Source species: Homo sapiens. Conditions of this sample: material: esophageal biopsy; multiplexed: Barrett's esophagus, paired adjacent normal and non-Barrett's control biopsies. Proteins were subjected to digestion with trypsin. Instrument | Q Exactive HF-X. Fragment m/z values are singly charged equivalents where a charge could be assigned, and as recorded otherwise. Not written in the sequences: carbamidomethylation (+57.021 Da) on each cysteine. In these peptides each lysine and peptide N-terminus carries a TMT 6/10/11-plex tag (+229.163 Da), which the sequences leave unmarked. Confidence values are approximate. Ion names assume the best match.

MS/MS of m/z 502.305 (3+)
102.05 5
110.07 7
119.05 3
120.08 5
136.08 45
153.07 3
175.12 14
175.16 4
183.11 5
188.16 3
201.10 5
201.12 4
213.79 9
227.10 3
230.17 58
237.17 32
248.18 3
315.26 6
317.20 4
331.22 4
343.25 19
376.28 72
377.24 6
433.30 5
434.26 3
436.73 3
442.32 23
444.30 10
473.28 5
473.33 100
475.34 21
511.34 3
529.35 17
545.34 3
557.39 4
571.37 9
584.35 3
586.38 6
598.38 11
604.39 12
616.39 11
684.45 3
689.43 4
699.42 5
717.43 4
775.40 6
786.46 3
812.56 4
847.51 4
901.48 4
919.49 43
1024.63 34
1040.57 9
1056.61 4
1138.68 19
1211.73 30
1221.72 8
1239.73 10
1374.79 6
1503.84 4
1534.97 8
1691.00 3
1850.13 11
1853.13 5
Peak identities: 230.17 whole tag, 237.17 y2(2+), 315.26 a1, 343.25 b1, 376.28 y1, 442.32 b2, 473.33 y2, 511.34 b3-H2O, 529.35 b3, 598.38 b4-H2O, 616.39 b4, 699.42 b5-H2O, 717.43 b5, 786.46 b6-H2O, 901.48 b7-H2O, 919.49 b7
Top hit: LVSSTSDLPK
Match probability: 99%
Close rivals: -
Modifications: only the fixed ones; Calculated monoisotopic mass: 1503.8914 Da; Explained intensity: 51%; Cleavages seen: 8 of 9; Precursor neutral mass: 1503.893 Da; Order taken from the database: S6-D7